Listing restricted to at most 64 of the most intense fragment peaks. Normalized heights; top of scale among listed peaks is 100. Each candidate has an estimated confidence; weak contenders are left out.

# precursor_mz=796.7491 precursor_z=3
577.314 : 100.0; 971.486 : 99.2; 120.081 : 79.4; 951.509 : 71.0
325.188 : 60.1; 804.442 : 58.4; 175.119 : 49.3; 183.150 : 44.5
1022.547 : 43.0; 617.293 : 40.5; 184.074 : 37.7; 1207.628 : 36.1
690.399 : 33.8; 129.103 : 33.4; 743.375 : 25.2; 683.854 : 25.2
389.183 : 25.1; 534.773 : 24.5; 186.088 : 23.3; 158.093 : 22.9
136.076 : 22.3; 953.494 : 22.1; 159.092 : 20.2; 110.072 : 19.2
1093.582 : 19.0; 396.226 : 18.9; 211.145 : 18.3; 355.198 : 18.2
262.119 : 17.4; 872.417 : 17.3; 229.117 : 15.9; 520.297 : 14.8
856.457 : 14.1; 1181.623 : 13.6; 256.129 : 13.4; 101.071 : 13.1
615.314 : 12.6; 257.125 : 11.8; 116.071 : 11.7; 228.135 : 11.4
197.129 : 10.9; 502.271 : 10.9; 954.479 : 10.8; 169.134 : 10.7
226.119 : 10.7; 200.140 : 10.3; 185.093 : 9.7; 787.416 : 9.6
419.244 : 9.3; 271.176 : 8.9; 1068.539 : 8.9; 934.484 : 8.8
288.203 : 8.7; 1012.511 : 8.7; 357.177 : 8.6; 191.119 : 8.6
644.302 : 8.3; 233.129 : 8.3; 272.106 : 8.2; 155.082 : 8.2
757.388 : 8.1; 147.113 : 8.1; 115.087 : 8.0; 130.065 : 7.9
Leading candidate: VPGTPYQLDPINAAFNIGTMIR
Confidence in the match: 99%
Chemical formula: C108H170N28O31S | Calculated monoisotopic mass: 2387.2308 Da | Precursor mass error: -2.2 ppm | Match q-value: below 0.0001 | Protein: 2-methylcitrate dehydratase (NCU00680, Q7SHX3) | Species: Neurospora crassa
Fragment assignments:
577.314 : 100.0 <y5>; 971.486 : 99.2 <b9>; 120.081 : 79.4 <imm. F>; 951.509 : 71.0 <y8>
325.188 : 60.1 <int. PIN>; 804.442 : 58.4 <y7>; 175.119 : 49.3 <y1>; 183.150 : 44.5 <int. PI-CO>
1022.547 : 43.0 <y9>; 617.293 : 40.5 <int. PYQLD>; 184.074 : 37.7 <?>; 1207.628 : 36.1 <y11>
690.399 : 33.8 <y6>; 129.103 : 33.4 <?>; 743.375 : 25.2 <b7>; 683.854 : 25.2 <?>
389.183 : 25.1 <int. PYQ>; 534.773 : 24.5 <?>; 186.088 : 23.3 <int. NA>; 158.093 : 22.9 <y1-NH3>
136.076 : 22.3 <imm. Y>; 953.494 : 22.1 <?>; 159.092 : 20.2 <?>; 110.072 : 19.2 <?>
1093.582 : 19.0 <y10>; 396.226 : 18.9 <int. PINA>; 211.145 : 18.3 <int. PI>; 355.198 : 18.2 <b4>
262.119 : 17.4 <int. FN>; 872.417 : 17.3 <?>; 229.117 : 15.9 <int. LD>; 520.297 : 14.8 <y4>
856.457 : 14.1 <b8>; 1181.623 : 13.6 <b11>; 256.129 : 13.4 <int. PGT>; 101.071 : 13.1 <imm. Q>
615.314 : 12.6 <b6>; 257.125 : 11.8 <int. NAA>; 116.071 : 11.7 <?>; 228.135 : 11.4 <int. IN>
197.129 : 10.9 <b2>; 502.271 : 10.9 <int. PYQL>; 954.479 : 10.8 <?>; 169.134 : 10.7 <a2>
226.119 : 10.7 <?>; 200.140 : 10.3 <int. IN-CO>; 185.093 : 9.7 <?>; 787.416 : 9.6 <y7-NH3>
419.244 : 9.3 <y3>; 271.176 : 8.9 <y2-NH3>; 1068.539 : 8.9 <b10>; 934.484 : 8.8 <y8-NH3>
288.203 : 8.7 <y2>; 1012.511 : 8.7 <?>; 357.177 : 8.6 <int. QLD>; 191.119 : 8.6 <?>
644.302 : 8.3 <int. PGTPYQ>; 233.129 : 8.3 <?>; 272.106 : 8.2 <?>; 155.082 : 8.2 <int. PG>
757.388 : 8.1 <?>; 147.113 : 8.1 <?>; 115.087 : 8.0 <?>; 130.065 : 7.9 <?>

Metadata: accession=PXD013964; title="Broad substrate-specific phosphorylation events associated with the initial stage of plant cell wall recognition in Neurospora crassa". This one is from Neurospora crassa. The sample: strain: FGSC 2489; genotype: wild type; medium: Vogel's salts, pre-grown on 2% sucrose; treatment: D-galacturonic acid + L-rhamnose; dose: 1 mM each; time: 2 minute. Peptides were generated by digestion with trypsin. The measurements were made on Q Exactive.